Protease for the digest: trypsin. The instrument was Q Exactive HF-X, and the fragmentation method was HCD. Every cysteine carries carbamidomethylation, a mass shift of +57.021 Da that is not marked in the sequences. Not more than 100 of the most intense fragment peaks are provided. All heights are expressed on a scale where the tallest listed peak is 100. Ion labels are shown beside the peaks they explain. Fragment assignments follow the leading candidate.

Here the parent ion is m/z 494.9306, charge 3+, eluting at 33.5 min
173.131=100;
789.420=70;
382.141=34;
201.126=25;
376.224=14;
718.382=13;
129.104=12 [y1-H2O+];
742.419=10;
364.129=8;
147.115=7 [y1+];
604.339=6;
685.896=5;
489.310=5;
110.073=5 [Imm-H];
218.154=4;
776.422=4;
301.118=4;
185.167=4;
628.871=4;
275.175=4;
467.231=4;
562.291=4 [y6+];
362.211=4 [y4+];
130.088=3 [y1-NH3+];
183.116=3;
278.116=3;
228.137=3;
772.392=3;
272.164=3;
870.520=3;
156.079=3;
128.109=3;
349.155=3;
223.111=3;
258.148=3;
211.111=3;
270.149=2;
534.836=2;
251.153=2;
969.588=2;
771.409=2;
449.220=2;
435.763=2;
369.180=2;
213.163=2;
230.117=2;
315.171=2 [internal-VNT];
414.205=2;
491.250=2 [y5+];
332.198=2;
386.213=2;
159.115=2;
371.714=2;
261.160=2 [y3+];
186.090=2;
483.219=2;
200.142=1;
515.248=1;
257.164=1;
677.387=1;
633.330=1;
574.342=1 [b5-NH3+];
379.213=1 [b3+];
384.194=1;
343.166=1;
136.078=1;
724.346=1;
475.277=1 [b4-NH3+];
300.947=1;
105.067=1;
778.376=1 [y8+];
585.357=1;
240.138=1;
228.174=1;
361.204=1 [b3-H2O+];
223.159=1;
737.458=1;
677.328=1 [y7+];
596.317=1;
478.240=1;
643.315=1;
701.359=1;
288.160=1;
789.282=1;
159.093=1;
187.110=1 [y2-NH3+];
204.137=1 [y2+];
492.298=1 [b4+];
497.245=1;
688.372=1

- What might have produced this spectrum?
  QLHIVNTDAETGGK
Estimated probability: 0.99
Probably mixed in: SIANDITQK [z=2] - b2+ at 201.126, b3+ at 272.164, y2+ at 275.175, y3+ at 376.224, y4+ at 489.310, y5+ at 604.339, y6+ at 718.382, y7+ at 789.420